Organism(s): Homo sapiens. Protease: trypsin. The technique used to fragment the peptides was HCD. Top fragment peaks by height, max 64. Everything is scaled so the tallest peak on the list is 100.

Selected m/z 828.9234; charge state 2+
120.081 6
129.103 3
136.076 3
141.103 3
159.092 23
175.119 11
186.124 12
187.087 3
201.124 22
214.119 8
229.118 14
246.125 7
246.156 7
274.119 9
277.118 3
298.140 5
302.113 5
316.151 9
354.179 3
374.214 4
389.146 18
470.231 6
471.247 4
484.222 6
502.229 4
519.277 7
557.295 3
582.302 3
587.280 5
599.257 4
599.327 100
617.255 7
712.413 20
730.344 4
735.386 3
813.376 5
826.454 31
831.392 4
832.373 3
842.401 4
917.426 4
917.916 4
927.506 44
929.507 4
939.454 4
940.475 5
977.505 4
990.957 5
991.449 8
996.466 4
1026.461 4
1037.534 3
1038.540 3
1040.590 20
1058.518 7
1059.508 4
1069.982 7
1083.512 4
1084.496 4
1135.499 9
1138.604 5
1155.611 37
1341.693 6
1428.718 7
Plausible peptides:
* DISWDLTNLPQQAR [confident, 99%]
Modified residues: none
Molecular formula: C72H113N21O24
Precursor mass error: +3.3 ppm
Bond coverage: 11 of 13
Protein: 4-galactosyl-N-acetylglucosaminide 3-alpha-L-fucosyltransferase 9 (FUT9, Q9Y231)
Precursor neutral mass: 1655.832 Da
Labelled peaks:
120.081 6 unknown
129.103 3 unknown
136.076 3 unknown
141.103 3 unknown
159.092 23 immonium W
175.119 11 y1
186.124 12 unknown
187.087 3 unknown
201.124 22 a2
214.119 8 unknown
229.118 14 b2
246.125 7 int. SW-CO
246.156 7 y2
274.119 9 int. SW
277.118 3 unknown
298.140 5 b3-H2O
302.113 5 int. WD
316.151 9 b3
354.179 3 int. PQQ
374.214 4 y3
389.146 18 int. SWD
470.231 6 unknown
471.247 4 unknown
484.222 6 b4-H2O
502.229 4 b4
519.277 7 unknown
557.295 3 unknown
582.302 3 y5-NH3
587.280 5 unknown
599.257 4 unknown
599.327 100 y5
617.255 7 b5
712.413 20 y6
730.344 4 b6
735.386 3 unknown
813.376 5 b7-H2O
826.454 31 y7
831.392 4 b7
832.373 3 unknown
842.401 4 unknown
917.426 4 unknown
917.916 4 unknown
927.506 44 y8
929.507 4 unknown
939.454 4 unknown
940.475 5 unknown
977.505 4 unknown
990.957 5 unknown
991.449 8 unknown
996.466 4 unknown
1026.461 4 unknown
1037.534 3 unknown
1038.540 3 unknown
1040.590 20 y9
1058.518 7 b9
1059.508 4 unknown
1069.982 7 unknown
1083.512 4 unknown
1084.496 4 unknown
1135.499 9 unknown
1138.604 5 unknown
1155.611 37 y10
1341.693 6 y11
1428.718 7 y12